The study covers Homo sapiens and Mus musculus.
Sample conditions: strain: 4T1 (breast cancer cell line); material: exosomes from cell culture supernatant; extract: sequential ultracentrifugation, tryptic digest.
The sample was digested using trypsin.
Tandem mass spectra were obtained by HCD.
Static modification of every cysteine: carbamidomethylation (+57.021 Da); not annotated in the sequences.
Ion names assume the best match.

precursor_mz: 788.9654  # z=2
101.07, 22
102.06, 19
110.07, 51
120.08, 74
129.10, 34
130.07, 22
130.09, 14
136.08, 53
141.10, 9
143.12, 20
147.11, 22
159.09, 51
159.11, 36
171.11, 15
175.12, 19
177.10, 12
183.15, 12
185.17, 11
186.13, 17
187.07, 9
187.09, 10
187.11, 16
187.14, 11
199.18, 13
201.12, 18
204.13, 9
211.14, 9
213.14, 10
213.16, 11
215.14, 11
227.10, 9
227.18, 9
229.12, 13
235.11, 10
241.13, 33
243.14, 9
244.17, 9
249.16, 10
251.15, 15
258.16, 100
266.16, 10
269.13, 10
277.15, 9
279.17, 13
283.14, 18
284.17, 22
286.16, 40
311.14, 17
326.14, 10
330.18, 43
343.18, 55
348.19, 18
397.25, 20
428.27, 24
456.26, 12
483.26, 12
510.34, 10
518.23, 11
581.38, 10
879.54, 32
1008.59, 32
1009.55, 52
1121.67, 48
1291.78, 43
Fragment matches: 258.16 is a2 | 343.18 is b3 | 159.09 is Imm-W | 110.07 is Imm-H | 1121.67 is y10 | 1291.78 is y12 | 286.16 is b2 | 129.10 is y1-H2O | 879.54 is y8 | 1008.59 is y9 | 428.27 is a4 | 147.11 is y1 | 284.17 is y2 | 101.07 is Imm-Q | 397.25 is y3 | 102.06 is Imm-E | 130.09 is y1-NH3 | 456.26 is b4 | 266.16 is y2-H2O | 581.38 is y5 | 510.34 is y4
Match: WVGILEGLQAILHK
Chance of being right: 0.99
Modified residues: none
Formula: C75H121N19O18
Calculated monoisotopic mass: 1575.9137 Da
Mass error: +1.6 ppm
Explained intensity: 47%
Cleavages seen: 10 of 13
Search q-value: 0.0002
Taxon: Mus musculus
Measured neutral mass: 1575.916 Da